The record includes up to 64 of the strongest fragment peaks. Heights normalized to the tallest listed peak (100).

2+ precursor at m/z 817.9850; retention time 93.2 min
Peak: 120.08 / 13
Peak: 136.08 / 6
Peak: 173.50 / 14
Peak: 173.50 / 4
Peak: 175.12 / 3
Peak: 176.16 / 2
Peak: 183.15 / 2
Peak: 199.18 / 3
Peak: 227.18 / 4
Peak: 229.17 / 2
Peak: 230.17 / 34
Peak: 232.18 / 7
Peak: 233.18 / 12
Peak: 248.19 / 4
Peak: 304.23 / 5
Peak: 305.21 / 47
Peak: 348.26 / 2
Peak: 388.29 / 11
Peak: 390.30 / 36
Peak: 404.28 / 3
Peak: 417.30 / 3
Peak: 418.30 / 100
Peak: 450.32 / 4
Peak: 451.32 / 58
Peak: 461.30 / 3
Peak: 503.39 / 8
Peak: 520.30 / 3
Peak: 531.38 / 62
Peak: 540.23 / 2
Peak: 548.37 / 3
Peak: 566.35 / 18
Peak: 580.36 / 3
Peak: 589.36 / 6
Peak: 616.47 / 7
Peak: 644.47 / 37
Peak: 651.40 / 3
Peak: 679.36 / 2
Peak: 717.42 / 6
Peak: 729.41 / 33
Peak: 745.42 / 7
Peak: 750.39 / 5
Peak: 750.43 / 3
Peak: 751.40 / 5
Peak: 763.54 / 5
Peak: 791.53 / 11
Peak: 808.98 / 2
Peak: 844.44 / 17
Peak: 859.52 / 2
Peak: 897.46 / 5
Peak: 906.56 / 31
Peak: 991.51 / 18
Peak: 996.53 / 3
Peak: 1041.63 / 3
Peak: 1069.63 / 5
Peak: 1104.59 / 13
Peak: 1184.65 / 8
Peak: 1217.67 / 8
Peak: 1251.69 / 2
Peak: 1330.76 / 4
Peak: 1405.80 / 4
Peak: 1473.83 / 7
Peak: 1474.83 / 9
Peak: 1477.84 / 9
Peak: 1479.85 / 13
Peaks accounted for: 451.32: y1, 566.35: y2, 729.41: y3, 844.44: y4, 991.51: y5, 1104.59: y6, 1217.67: y7, 418.30: b1, 531.38: b2, 644.47: b3, 791.53: b4, 906.56: b5, 1069.63: b6, 1184.65: b7, 390.30: a1, 503.39: a2, 616.47: a3, 763.54: a4, 1041.63: a6, 808.98: parent-18^2, 199.18: int(LL-28), 227.18: int(LL), 120.08: Imm-F, 136.08: Imm-Y, 305.21: cleaved tag
Best candidate: [+304.2071]-LLLFDYDK[+304.2071], probability 99%
PTMs: a TMTpro tag on the N-terminus and a TMTpro tag on K8
Chemical formula: C66[13C]14H125N11[15N]4O20
Monoisotopic mass: 1633.9576 Da
Precursor error: -1.3 ppm
Cleavages seen: 7 of 7
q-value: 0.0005
From protein: Ubiquitin-like modifier-activating enzyme 5 (Uba5, Q5M7A4)
Measured neutral mass: 1633.955 Da
Residues whose order the peaks leave open: none

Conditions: Sample species: Rattus norvegicus. The sample: material: whole brain. Cleaved with trypsin. These are HCD spectra acquired on Orbitrap Fusion.